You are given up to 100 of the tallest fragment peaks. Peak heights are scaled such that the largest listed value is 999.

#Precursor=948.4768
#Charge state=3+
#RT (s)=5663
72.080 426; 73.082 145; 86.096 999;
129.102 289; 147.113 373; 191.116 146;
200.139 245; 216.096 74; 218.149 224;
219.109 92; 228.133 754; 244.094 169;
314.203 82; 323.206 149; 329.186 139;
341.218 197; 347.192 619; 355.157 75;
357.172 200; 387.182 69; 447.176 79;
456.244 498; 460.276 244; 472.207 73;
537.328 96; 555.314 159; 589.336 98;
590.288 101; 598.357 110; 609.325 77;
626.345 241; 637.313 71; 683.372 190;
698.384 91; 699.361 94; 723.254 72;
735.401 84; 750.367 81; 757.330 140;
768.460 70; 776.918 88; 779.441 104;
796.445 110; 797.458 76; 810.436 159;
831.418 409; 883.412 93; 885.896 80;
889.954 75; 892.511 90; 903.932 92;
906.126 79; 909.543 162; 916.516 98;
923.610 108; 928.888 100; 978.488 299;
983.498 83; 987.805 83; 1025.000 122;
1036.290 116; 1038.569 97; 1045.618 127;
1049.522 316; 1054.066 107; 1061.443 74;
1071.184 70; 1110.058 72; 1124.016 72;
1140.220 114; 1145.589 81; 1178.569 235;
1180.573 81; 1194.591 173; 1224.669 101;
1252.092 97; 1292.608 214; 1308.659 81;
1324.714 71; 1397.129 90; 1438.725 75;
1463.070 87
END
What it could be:
- NILDVAGLLEEGVDINEAFDQQIEAK, probability 99%
Formula: C124H199N31O45; Monoisotopic mass: 2842.4236 Da; Precursor error: -5.3 ppm; Matched intensity: 67%; Cleavages seen: 19 of 25; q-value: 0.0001; Organism: Methylotuvimicrobium alcaliphilum
Ions assigned: 86.096 imm(L/I), 228.133 b2, 347.192 y3, 456.244 b4, 72.080 imm(V), 831.418 y7, 147.113 y1, 1049.522 y9, 978.488 y8, 129.102 y1-H2O, 200.139 a2, 460.276 y4, 626.345 b6, 1178.569 y10, 218.149 y2, 1292.608 y11, 341.218 b3, 683.372 b7, 1194.591 y22(2+), 244.094 int. NE, 909.543 b9, 555.314 b5, 323.206 b3-H2O, 329.186 y3-H2O, 796.445 b8, 598.357 a6, 779.441 b8-NH3, 1252.092 y23(2+), 1038.569 b10, 699.361 y6-NH3, 698.384 y6-H2O, 892.511 b9-NH3, 1308.659 y24(2+), 609.325 b6-NH3, 1438.725 b14, 216.096 int. NE-CO, 768.460 a8

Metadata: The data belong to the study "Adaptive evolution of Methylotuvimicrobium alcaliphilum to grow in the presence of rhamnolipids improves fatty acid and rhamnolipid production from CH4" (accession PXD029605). Derived from Methylotuvimicrobium alcaliphilum 20Z. Conditions of this sample: material: cells; medium: Pi medium with methane. Cleaved with trypsin. The instrument was 6550 iFunnel Q-TOF LC/MS.